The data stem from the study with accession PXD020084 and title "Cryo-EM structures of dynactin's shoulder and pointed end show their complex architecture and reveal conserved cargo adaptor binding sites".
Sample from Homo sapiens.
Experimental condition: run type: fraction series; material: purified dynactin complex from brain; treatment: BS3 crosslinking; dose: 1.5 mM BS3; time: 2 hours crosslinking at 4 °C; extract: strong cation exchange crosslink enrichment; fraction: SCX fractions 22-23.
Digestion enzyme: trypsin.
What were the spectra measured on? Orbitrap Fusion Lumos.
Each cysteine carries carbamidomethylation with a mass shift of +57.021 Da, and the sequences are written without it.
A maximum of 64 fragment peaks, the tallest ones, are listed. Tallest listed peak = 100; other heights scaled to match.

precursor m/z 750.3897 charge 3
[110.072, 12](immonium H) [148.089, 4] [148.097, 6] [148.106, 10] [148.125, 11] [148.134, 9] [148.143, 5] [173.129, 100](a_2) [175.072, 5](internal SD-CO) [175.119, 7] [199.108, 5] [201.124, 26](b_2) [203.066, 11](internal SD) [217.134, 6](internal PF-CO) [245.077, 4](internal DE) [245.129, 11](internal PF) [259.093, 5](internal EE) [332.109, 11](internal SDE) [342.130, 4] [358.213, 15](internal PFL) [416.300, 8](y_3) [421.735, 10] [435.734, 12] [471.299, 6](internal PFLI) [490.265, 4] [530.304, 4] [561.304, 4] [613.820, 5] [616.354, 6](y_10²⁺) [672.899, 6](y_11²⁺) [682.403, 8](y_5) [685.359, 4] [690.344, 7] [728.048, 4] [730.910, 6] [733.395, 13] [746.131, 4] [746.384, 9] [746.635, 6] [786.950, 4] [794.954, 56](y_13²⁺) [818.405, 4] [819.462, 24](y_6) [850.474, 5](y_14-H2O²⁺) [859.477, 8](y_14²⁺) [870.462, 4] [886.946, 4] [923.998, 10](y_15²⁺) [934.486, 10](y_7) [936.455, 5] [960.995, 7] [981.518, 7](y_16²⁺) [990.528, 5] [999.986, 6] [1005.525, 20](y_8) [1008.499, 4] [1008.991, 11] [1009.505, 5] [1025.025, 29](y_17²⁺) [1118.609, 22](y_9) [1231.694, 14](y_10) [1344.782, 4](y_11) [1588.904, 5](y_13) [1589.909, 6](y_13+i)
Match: SLSDEEPFLILADHHEIRK
Match probability: 99%
Precursor error: -0.7 ppm; Bond coverage: 13 of 18; Taxon: Homo sapiens; Residues the ladder does not order: S1-L2, P7-F8, H15-E16, I17-K19